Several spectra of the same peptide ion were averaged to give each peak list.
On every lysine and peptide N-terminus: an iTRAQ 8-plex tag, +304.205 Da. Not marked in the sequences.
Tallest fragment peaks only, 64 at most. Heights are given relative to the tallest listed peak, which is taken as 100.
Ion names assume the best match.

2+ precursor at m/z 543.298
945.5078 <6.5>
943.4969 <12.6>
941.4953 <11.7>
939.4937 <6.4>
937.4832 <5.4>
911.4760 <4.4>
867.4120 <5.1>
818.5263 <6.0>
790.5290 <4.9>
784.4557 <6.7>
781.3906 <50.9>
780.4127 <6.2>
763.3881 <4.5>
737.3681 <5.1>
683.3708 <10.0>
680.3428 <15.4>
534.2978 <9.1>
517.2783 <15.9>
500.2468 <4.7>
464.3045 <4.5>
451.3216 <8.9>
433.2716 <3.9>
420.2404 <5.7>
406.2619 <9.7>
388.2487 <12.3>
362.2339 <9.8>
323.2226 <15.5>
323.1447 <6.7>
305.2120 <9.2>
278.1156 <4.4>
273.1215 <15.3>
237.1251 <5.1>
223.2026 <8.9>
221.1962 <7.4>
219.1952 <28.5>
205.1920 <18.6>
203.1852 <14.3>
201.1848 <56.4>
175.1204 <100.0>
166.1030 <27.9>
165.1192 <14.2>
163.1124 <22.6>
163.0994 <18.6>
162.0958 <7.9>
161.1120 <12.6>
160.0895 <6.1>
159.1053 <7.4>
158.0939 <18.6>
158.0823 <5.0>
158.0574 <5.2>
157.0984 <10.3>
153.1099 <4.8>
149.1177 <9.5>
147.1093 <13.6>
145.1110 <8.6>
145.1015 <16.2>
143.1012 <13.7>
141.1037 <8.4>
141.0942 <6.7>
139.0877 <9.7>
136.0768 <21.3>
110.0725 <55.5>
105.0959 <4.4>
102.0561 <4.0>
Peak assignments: [(175.12, "y1 +R"), (517.28, "y5"), (680.34, "y6 +Y"), (406.26, "b1 +T"), (683.37, "b4 +YGG"), (911.48, "b6 +LD"), (158.09, "y1-NH3"), (273.12, "y2-NH3"), (500.25, "y5-NH3"), (534.30, "parent-H2O(2+)"), (278.12, "YGG internal"), (136.08, "imm(Y)"), (305.21, "tag ion")]
Possible identities:
* TYGGLDR (0.99)
Molecular formula: C40[13C]7H76N13[15N]O15
Backbone bonds with an ion: 4 of 6
From protein: LPS-assembly protein LptD (lptD, P31554)
Order not fixed by the main ion series: L5-D6

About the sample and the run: The analysed material came from Escherichia coli. Peptides were fragmented with HCD.